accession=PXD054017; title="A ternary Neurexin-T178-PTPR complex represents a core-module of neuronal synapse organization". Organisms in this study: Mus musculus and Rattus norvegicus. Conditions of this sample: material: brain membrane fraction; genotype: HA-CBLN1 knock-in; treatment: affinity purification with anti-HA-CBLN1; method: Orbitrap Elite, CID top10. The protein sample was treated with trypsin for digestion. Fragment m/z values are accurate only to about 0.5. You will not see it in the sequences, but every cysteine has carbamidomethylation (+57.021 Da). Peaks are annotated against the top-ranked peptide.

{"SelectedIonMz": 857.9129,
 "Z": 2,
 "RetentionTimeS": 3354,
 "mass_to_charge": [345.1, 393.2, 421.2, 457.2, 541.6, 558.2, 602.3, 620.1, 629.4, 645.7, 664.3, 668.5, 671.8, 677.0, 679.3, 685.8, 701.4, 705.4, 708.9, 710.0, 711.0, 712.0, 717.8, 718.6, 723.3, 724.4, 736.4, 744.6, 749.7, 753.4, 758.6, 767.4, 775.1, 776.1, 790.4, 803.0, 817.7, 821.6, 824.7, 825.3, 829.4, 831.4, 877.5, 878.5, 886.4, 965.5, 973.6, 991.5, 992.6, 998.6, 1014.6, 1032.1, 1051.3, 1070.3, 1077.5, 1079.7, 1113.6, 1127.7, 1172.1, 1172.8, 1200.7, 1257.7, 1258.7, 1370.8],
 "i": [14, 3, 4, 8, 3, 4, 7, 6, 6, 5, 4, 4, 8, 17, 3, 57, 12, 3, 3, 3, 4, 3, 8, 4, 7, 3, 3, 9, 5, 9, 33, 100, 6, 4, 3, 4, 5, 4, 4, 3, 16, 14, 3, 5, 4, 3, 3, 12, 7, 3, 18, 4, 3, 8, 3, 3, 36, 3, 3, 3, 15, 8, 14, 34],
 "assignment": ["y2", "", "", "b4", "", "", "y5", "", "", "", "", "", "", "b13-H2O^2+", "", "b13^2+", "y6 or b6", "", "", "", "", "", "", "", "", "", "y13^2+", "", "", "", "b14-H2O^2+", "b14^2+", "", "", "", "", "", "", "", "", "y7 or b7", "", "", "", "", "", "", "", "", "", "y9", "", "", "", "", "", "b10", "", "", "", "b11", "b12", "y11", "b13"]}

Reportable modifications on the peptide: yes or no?
No modification to report.

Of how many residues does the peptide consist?
15 residues.

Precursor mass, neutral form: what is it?
First m/z − 1.00728, then × 2: 1713.811 Da.

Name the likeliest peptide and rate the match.
DQGRPFQGQVSGLYY
Probability: 0.98

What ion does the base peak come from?
m/z 767.4: b14^2+, the first 14 residues (DQGRPFQGQVSGLY), charge 2+.

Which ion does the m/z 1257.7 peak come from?
Assignment for m/z 1257.7: b12, i.e. the first 12 residues (DQGRPFQGQVSG), charge 1+.